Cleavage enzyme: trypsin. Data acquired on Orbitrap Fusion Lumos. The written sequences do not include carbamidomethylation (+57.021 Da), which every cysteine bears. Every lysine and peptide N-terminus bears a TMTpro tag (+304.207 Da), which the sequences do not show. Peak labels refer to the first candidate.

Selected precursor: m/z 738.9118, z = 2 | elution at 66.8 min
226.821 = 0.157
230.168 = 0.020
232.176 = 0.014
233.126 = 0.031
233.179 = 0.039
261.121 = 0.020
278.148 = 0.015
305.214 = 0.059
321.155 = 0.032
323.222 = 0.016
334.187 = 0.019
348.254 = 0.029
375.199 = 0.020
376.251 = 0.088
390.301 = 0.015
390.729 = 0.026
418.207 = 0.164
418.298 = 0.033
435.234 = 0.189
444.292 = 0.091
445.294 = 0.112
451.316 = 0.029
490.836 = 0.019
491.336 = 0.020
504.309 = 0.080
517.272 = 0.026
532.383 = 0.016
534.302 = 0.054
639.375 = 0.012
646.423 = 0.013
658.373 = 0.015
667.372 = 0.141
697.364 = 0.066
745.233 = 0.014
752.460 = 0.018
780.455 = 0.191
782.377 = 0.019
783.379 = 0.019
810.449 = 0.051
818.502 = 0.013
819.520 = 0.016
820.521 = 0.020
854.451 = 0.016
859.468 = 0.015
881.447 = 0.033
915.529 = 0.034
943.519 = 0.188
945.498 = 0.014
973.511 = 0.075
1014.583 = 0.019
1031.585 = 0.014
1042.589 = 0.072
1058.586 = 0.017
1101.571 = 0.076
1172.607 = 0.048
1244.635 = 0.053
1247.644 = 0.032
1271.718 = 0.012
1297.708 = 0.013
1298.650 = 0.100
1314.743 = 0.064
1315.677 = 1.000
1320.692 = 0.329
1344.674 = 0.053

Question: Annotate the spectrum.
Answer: 435.234 -> y3, 534.302 -> y4, 697.364 -> y5, 810.449 -> y6, 973.511 -> y7, 1101.571 -> y8, 376.251 -> b1, 504.309 -> b2, 667.372 -> b3, 780.455 -> b4, 943.519 -> b5, 1042.589 -> b6, 321.155 -> y2-NH3, 418.207 -> y3-NH3, 517.272 -> y4-NH3, 348.254 -> a1, 639.375 -> a3, 752.460 -> a4, 915.529 -> a5, 305.214 -> cleaved tag

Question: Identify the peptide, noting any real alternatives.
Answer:
#1 AQYLYVPYR	99%

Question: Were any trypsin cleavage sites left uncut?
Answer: Zero.